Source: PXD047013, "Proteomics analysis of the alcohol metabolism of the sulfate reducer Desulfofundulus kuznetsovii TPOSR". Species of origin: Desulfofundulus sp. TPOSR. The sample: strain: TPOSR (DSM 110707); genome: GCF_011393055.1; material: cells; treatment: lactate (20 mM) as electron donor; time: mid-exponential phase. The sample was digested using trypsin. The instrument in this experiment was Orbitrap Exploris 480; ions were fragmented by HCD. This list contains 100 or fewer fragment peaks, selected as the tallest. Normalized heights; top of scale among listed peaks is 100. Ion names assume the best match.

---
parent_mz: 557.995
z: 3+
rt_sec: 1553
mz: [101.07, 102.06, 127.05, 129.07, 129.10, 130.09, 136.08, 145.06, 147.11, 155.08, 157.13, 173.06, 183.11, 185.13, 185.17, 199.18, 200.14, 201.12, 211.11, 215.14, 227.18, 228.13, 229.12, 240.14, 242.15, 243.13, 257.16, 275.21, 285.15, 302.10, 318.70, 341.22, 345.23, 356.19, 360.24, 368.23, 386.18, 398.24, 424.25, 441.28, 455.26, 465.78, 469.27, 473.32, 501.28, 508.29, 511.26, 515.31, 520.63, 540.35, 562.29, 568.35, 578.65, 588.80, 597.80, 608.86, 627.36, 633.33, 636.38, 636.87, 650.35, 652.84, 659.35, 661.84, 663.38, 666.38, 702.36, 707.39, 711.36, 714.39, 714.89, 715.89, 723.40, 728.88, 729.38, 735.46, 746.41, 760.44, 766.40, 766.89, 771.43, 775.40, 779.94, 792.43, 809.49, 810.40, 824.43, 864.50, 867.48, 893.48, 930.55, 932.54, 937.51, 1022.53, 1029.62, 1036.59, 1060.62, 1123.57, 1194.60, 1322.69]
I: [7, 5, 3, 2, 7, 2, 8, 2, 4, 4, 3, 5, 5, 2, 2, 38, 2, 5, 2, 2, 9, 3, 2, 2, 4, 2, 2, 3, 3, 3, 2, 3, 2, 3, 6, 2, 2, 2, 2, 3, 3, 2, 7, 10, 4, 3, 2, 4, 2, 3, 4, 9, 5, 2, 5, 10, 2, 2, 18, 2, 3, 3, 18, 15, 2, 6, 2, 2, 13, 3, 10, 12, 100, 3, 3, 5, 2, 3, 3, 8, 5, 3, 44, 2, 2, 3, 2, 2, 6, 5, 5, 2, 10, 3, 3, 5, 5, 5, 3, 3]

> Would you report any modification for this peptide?
No modifications to list.

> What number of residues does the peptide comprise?
A total of 14 residues.

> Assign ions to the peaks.
E immonium 102.06
y1-18 129.10
y1-17 130.09
Y immonium 136.08
y1 147.11
a2 199.18
IN-28 internal 200.14
VE-28 internal 201.12
VE-18 internal 211.11
b2 227.18
IN internal 228.13
VE internal 229.12
y5^2+ 318.70
b3 341.22
y3 360.24
y6^2+ 368.23
NDR internal 386.18
y4 473.32
y10^2+ 608.86
y5 636.38
y11^2+ 666.38
y12-18^2+ 714.39
y12-17^2+ 714.89
y12^2+ 723.40
y6 735.46
y13-17^2+ 771.43
y13^2+ 779.94
y7 864.50
b8 937.51
b9 1036.59
y9 1060.62

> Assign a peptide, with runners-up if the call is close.
IINDRPVEVYLGRK, very high

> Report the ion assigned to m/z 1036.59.
m/z 1036.59 is due to b9, that is, the first 9 residues (IINDRPVEV), charge 1+.